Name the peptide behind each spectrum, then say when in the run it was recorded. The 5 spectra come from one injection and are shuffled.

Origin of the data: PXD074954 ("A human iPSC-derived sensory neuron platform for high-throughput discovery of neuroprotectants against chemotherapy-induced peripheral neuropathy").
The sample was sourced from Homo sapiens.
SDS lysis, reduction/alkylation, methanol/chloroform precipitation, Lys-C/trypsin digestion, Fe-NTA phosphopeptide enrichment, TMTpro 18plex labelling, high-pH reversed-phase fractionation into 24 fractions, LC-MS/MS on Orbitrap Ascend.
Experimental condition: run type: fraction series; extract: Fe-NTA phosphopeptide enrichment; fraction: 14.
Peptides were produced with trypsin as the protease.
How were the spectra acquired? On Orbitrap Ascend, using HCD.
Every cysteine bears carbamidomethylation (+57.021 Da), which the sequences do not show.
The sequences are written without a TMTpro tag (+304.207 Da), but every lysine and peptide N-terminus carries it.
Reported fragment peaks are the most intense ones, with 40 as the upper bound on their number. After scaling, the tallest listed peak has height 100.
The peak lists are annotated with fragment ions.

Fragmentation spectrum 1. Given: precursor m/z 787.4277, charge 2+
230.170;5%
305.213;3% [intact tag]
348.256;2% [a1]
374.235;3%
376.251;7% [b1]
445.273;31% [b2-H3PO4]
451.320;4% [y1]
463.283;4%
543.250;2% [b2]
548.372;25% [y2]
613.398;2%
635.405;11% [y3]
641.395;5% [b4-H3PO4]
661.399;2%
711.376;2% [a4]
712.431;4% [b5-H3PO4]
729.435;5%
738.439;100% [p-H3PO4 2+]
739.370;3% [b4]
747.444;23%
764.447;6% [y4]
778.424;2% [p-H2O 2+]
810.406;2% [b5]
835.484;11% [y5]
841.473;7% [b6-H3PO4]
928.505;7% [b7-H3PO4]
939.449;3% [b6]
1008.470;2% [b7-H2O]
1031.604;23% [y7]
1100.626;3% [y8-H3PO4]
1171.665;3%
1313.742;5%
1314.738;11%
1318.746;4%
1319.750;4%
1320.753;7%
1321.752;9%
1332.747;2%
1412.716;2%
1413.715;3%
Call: AS(+79.97)PVAESPK
Chance of being right: 99%
Recorded at 37.7 min

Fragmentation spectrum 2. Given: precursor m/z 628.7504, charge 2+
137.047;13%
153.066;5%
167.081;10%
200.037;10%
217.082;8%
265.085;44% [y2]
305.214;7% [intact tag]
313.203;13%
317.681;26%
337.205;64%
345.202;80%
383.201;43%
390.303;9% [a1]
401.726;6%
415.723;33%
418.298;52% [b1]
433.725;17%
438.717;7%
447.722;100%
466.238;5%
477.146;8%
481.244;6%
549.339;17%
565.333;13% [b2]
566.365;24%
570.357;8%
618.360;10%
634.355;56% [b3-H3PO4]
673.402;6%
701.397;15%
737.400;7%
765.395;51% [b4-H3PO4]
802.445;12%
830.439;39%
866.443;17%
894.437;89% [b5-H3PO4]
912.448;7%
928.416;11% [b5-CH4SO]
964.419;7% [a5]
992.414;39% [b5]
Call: LM(+15.99)S(+79.97)MEMD
Chance of being right: 98%
Recorded at 48.4 min

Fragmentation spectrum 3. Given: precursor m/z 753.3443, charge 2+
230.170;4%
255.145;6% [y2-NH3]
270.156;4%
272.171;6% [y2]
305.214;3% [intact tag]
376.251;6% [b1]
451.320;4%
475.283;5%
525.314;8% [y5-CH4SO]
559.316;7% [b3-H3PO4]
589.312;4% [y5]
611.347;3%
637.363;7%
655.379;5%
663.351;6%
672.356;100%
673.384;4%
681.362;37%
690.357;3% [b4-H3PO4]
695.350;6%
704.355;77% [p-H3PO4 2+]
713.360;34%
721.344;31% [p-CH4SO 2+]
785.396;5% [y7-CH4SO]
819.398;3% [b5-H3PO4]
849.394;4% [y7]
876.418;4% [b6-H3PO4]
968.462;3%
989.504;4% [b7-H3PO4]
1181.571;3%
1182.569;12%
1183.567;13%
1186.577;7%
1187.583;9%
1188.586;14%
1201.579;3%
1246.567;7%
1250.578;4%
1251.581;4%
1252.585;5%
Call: ANS(+79.97)MEGLM(+15.99)PR
Chance of being right: 99%
Recorded at 39.6 min

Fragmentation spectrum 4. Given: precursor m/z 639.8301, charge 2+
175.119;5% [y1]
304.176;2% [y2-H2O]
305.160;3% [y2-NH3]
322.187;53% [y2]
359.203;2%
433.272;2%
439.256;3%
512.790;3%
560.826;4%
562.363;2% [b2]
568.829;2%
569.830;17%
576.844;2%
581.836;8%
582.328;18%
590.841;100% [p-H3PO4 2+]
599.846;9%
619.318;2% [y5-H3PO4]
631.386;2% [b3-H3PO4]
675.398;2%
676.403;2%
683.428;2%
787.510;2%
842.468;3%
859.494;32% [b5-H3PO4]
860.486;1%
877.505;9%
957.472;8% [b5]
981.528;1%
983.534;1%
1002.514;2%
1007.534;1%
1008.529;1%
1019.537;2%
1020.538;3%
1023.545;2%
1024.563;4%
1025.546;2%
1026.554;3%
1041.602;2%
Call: TRS(+79.97)LDFR
Chance of being right: 98%
Recorded at 47.3 min

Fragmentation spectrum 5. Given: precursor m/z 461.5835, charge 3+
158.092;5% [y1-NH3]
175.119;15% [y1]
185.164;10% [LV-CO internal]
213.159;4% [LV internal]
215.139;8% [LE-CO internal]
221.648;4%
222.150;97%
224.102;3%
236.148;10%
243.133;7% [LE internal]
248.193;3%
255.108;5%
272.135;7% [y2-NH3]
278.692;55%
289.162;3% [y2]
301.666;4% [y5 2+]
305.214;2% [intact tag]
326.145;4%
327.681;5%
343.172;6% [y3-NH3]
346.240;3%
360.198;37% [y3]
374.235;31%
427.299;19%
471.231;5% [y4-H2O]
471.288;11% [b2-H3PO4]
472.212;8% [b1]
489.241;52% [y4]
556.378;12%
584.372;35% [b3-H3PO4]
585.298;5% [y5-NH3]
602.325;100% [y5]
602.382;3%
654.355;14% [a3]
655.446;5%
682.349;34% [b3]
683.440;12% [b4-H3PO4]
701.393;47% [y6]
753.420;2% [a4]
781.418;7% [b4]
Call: S(+79.97)PLVLEANR
Chance of being right: 99%
Recorded at 46.3 min